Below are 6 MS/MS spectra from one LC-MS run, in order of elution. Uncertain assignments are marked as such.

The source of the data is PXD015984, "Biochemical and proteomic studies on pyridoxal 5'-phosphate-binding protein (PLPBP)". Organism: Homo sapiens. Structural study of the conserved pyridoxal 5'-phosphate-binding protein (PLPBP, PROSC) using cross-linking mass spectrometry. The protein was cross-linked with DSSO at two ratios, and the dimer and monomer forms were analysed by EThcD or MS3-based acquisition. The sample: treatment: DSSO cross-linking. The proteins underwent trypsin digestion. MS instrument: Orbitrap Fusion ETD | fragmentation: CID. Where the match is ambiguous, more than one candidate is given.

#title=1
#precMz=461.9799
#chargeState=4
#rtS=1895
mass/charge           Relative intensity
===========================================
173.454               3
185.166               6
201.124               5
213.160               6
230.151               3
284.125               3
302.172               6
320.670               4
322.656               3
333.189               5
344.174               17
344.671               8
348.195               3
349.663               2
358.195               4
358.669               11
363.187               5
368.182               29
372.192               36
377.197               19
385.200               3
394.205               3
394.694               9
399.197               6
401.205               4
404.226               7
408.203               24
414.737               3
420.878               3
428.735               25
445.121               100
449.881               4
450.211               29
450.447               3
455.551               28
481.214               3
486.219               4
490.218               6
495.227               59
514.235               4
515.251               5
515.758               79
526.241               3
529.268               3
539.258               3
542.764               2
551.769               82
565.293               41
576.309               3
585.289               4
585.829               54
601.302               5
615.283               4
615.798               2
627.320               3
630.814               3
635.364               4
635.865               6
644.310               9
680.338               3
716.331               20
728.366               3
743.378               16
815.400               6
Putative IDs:
1. TK[Lactyl]PADMVIEAYGHGQR, long shot, 35%
Measured neutral mass: 1843.890 Da
What each peak is:
- internal PAD, 284.13
- b2, 302.17
- y9^3, 344.17
- b6-H2O^2, 349.66
- b6^2, 358.67
- y10^3, 377.20
- y7^2, 394.69
- b7-H2O^2, 399.20
- b7^2, 408.20
- y11^3, 420.88
- y8-H2O^2, 450.21
- internal PADMV, 514.24
- y14^3, 515.25
- y9^2, 515.76
- b9^2, 529.27
- y10^2, 565.29
- b5, 585.29
- internal PADMVI, 627.32
- y11^2, 630.81
- b6, 716.33
- b7, 815.40

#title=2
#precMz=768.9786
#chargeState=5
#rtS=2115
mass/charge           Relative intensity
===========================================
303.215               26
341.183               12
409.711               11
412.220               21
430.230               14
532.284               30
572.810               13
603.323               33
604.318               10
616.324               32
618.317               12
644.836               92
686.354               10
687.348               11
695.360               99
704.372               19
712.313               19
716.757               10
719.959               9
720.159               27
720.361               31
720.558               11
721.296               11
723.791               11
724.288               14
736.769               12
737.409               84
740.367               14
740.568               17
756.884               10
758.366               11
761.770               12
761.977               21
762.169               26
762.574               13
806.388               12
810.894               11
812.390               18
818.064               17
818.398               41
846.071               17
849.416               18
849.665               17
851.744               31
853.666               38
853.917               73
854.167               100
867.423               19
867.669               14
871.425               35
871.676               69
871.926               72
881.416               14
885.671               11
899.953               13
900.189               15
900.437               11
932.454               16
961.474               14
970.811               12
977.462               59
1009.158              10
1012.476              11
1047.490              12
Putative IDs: no reliable match
Measured neutral mass: 3839.857 Da

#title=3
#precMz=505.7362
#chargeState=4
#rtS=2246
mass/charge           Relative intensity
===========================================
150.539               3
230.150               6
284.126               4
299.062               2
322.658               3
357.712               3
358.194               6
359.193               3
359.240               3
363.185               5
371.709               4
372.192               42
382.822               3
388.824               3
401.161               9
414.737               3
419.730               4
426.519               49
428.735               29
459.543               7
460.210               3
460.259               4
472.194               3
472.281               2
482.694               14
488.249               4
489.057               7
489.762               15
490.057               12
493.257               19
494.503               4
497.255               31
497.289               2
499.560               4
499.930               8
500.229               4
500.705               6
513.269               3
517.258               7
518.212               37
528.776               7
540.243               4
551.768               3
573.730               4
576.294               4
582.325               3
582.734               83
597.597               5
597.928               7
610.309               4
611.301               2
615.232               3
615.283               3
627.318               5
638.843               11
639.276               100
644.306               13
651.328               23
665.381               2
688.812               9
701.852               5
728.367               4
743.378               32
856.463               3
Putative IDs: unidentified
Measured neutral mass: 2018.916 Da

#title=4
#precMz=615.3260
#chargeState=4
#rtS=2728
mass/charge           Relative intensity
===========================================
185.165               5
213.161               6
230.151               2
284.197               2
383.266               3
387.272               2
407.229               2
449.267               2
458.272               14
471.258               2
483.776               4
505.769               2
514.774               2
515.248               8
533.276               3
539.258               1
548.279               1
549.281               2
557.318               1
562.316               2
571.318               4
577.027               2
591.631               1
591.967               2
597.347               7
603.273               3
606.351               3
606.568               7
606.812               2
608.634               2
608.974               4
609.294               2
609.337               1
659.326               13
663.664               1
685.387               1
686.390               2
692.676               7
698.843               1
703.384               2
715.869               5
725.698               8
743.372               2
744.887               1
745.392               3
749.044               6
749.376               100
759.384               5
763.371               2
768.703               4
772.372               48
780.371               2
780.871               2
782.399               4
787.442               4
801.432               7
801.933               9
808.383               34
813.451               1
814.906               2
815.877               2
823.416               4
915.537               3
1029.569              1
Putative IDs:
1. KQ[Deamidated]ISNLQQSISDAEQRGENALK, toss-up, 50%
2. KQISN[Deamidated]LQQSISDAEQRGENALK, long shot, 20%
3. KQISNLQ[Deamidated]QSISDAEQRGENALK, long shot, 5%
The fragments leave the site open.
Measured neutral mass: 2457.275 Da
What each peak is, taking the likeliest candidate:
- a2, 230.15
- b7^2, 407.23
- b8^2, 471.26
- b9-H2O^2, 505.77
- b9^2, 514.77
- y15^3, 549.28
- b10-H2O^2, 562.32
- b10^2, 571.32
- y16^3, 591.97
- y11-H2O^2, 606.81
- y12^2, 659.33
- b6, 685.39
- y13^2, 715.87
- y14^2, 759.38
- b14-H2O^2, 763.37
- y7, 787.44
- b7, 813.45
- y15-NH3^2, 814.91
- y15^2, 823.42

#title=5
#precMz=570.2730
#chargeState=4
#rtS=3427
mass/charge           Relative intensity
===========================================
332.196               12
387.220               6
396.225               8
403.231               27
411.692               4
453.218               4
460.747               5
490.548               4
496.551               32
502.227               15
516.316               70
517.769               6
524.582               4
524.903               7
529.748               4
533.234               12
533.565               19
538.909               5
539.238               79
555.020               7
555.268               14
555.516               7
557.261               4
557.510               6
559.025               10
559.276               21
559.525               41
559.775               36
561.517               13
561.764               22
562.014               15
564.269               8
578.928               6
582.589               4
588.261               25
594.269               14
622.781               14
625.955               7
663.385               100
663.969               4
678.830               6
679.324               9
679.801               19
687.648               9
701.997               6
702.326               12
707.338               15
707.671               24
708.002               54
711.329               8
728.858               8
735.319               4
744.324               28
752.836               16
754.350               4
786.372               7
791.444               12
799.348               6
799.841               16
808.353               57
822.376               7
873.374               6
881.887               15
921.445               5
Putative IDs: not identified
Measured neutral mass: 2277.063 Da

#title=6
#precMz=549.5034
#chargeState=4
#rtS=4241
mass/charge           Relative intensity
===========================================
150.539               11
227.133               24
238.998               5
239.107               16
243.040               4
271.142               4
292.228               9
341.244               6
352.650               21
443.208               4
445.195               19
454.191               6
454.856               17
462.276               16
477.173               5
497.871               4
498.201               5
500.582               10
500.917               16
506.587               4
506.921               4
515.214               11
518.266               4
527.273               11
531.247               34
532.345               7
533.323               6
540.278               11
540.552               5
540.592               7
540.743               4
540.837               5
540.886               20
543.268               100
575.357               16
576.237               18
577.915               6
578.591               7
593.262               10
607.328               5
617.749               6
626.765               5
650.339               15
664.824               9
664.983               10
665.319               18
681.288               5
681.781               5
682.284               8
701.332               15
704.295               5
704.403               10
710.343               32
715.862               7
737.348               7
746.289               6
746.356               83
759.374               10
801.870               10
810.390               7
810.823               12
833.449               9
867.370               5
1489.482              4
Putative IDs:
1. SDLEMQYETLQEELMALK plus an aluminium ion in place of three protons (+23.958 Da), site not determined, toss-up, 40%
Measured neutral mass: 2193.984 Da
What each peak is:
- b4, 445.20
- y4, 462.28
- y5, 575.36
- b5, 576.24
- y11^2, 664.82
- b6, 704.30
- y6, 704.40
- y12-H2O^2, 737.35
- y12^2, 746.36
- y13-NH3^2, 801.87
- y13^2, 810.39
- y7, 833.45
- b7, 867.37